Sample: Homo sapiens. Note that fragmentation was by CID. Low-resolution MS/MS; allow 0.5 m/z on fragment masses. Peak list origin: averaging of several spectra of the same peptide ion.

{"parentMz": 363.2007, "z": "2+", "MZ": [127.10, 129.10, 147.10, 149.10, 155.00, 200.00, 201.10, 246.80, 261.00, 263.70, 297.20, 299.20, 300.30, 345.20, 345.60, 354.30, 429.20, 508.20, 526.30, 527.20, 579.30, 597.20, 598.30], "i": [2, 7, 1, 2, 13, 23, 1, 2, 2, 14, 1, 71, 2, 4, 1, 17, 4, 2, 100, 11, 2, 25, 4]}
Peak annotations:
y1 +K 147.10
y4 +PGQ 429.20
y5 +P 526.30
y5^2+ 263.70
y6 +A 597.20
y6^2+ 299.20
b3 +GAA 200.00
b4 +P 297.20
b7 +PGQ 579.30
y5-18 508.20
prec-18^2+ 354.30
y5 isotope 527.20
y6 isotope 598.30
Putative peptide: GAAPPGQK, high, 99%
Modifications: none
Formula: C31H52N10O10
Calculated monoisotopic mass: 724.3868 Da
Explained intensity: 88%
Bonds covered: 4 of 7
Protein's organism: Homo sapiens
Residues whose order the peaks leave open: G1-A2, P5-Q7